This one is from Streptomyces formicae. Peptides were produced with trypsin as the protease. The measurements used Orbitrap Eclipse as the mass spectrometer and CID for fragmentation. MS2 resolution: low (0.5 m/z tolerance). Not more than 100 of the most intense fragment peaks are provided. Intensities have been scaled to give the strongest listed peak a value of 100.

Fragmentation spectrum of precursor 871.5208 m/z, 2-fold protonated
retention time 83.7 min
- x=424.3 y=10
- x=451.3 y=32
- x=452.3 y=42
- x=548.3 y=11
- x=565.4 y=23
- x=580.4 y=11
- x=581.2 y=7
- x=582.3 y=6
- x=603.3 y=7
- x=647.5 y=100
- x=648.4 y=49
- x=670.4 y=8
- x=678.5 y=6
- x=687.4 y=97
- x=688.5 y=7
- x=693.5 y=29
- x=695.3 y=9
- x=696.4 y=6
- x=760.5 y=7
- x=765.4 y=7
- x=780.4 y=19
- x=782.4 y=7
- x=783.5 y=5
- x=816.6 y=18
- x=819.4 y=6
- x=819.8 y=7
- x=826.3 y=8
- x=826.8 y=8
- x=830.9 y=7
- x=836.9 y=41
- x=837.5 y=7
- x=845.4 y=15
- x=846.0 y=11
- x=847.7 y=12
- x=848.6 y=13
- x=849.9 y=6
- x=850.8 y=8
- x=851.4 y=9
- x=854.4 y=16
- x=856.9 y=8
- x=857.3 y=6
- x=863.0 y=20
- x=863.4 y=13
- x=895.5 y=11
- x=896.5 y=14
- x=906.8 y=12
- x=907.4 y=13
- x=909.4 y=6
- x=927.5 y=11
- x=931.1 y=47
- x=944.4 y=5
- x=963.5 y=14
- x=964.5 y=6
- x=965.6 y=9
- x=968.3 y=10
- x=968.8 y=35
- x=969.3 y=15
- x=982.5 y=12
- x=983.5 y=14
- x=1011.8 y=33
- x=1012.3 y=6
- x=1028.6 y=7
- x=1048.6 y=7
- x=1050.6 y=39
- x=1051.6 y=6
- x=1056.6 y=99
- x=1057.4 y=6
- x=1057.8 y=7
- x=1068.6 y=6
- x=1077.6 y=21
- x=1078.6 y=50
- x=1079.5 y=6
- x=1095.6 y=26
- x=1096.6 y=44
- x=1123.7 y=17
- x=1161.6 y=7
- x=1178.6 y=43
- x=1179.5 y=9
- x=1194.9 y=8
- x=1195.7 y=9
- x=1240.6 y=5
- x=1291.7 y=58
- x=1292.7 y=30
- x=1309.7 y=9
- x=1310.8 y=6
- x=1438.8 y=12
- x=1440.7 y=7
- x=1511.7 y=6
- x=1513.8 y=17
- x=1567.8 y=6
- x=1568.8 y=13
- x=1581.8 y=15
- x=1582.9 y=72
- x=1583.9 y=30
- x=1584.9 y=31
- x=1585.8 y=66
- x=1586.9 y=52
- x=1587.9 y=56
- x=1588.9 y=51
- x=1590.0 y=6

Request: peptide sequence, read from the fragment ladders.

Precursor: m/z 871.5208; charge: 2+; neutral mass: 1741.027 Da.

y ladder, starting at 19.018 for water plus a proton, read from the C-terminus:
y1 451.3: +432.3 = K(+304.21)
y3 647.5: +196.2 = tentatively P + V, order unknown
y4 760.5: +113.0 = L/I
y5 847.7: +87.2 = S
y? 1194.9: +347.2 = a gap (residues unknown)
y? 1309.7: +114.8 = D
From the end of the y ladder to the whole peptide (MH+): 432.3 = Q with the terminal +304.21

b fragments, read from the N-terminus, starting with one proton (1.007):
b2 548.3: +547.3 = tentatively D + Q, or E + N, or G + W, or R + S, after taking off the terminal +304.21, order unknown
b3 695.3: +147.0 = F
b4 782.4: +87.1 = S
b5 895.5: +113.1 = L/I
b6 982.5: +87.0 = S
b7 1095.6: +113.1 = L/I
b9 1291.7: +196.1 = tentatively P + V, order unknown
Mass difference, last b ion to MH+ minus H2O: 432.3 = K(+304.21)

What the steps support is (+304.21)-QDFSLSL[196.1 Da]K(+304.21); they leave the rest open. L is written for L/I.

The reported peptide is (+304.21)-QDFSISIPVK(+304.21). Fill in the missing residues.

196.1: PV, 196.121 by calculation
Peptide mass: 1741.027 Da (calculated).

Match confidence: 0.99
Annotated peaks:
m/z 647.5: y(3)
m/z 1291.7: b(9)
m/z 648.4: y(3) 13C
m/z 451.3: y(1)
m/z 1292.7: b(9) 13C
m/z 1095.6: b(7)
m/z 1077.6: b(7)-H2O
m/z 847.7: y(5)
m/z 982.5: b(6)
m/z 548.3: b(2)
m/z 895.5: b(5)
m/z 424.3: y(5)++
m/z 965.6: b(6)-NH3
m/z 695.3: b(3)
m/z 1309.7: y(9)
m/z 1194.9: y(8)
m/z 760.5: y(4)
m/z 782.4: b(4)
m/z 765.4: b(4)-NH3
m/z 1310.8: y(9) 13C
m/z 678.5: b(3)-NH3